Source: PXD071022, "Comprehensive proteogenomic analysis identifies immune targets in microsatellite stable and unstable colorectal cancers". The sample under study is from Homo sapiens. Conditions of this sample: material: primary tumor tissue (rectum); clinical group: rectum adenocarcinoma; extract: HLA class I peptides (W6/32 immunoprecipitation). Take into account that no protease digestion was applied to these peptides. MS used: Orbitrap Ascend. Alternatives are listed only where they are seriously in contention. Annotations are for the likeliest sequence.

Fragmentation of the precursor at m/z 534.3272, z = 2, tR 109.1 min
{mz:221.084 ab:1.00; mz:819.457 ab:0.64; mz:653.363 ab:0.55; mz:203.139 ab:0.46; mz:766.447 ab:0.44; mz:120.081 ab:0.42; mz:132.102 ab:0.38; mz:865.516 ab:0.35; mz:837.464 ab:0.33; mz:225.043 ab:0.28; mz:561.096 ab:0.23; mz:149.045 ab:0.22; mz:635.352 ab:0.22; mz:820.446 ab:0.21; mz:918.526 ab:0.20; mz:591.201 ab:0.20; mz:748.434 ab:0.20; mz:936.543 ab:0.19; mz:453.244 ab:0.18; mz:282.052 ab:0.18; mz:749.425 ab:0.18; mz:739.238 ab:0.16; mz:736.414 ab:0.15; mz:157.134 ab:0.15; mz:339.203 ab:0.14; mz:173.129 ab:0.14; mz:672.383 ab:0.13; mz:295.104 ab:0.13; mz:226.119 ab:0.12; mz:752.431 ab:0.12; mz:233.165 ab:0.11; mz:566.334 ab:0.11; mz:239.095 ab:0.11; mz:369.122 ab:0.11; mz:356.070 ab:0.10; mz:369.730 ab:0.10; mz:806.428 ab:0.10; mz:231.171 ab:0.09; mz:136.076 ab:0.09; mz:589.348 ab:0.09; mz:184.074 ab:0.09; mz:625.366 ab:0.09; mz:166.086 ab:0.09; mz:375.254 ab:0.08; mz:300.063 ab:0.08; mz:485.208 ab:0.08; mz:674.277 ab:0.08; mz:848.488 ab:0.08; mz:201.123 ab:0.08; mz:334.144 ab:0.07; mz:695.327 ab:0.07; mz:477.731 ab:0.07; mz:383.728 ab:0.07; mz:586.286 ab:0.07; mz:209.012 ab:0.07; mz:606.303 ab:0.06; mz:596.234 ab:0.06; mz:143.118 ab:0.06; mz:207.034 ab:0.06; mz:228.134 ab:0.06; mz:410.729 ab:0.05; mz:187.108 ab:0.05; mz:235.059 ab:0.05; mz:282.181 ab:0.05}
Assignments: 132.102 y1, 203.139 y2, 226.119 internal PAG, 282.181 b3, 339.203 b4, 453.244 internal PAGIN, 566.334 b6, 625.366 a7, 635.352 b7-H2O, 653.363 b7, 748.434 b8-H2O, 749.425 b8-NH3, 766.447 b8, 848.488 b9-NH3, 865.516 b9
Assignment: LPAGINSIVAI (prob. 0.99)
PTMs: none
Precursor error: +1.1 ppm
Backbone bonds with an ion: 7 of 10
Protein match: DNA-directed RNA polymerase II subunit RPB2 (POLR2B, P30876)
Location: 772-782
Observed mass: 1066.640 Da